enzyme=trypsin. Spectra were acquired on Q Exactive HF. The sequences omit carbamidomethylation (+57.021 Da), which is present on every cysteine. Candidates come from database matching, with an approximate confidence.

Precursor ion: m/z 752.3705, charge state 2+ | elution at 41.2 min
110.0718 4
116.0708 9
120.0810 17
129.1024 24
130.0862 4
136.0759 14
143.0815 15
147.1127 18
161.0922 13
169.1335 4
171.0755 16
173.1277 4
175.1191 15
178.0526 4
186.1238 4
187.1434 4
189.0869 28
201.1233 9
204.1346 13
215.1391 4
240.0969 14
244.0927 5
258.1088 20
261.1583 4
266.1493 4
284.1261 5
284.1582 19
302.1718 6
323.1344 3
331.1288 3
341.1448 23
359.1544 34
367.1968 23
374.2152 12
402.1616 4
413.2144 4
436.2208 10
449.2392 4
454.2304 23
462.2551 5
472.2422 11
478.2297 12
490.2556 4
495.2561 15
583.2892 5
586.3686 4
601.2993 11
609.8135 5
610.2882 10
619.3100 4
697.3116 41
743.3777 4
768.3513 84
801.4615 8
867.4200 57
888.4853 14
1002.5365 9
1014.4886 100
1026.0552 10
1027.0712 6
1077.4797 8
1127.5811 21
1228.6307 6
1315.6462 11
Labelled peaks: {"147.1127": "y1+", "204.1346": "y2+", "367.1968": "y3+", "495.2561": "y4+", "610.2882": "y5+", "697.3116": "y6+", "768.3513": "y7+", "867.4200": "y8+", "1014.4886": "y9+", "1127.5811": "y10+", "1228.6307": "y11+", "1315.6462": "y12+", "189.0869": "b2+", "490.2556": "b5+", "129.1024": "y1-H2O+", "130.0862": "y1-NH3+", "186.1238": "y2-H2O+", "478.2297": "y4-NH3+", "171.0755": "b2-H2O+", "258.1088": "b3-H2O+", "359.1544": "b4-H2O+", "472.2422": "b5-H2O+", "619.3100": "b6-H2O+", "161.0922": "a2+", "462.2551": "a5+", "187.1434": "int TL-CO", "215.1391": "int TL", "244.0927": "int DQ", "261.1583": "int LF", "284.1582": "int STL-H2O", "302.1718": "int STL", "402.1616": "int ASDQ", "449.2392": "int STLF", "120.0810": "imm. F", "136.0759": "imm. Y"}
Proposed sequence: STSTLFVASDQYGK - 99%
Monoisotopic mass: 1502.7253 Da
Explained intensity: 73%
Bonds covered: 12 of 13
Neutral mass: 1502.726 Da
Order not shown by the fragments: S1-T2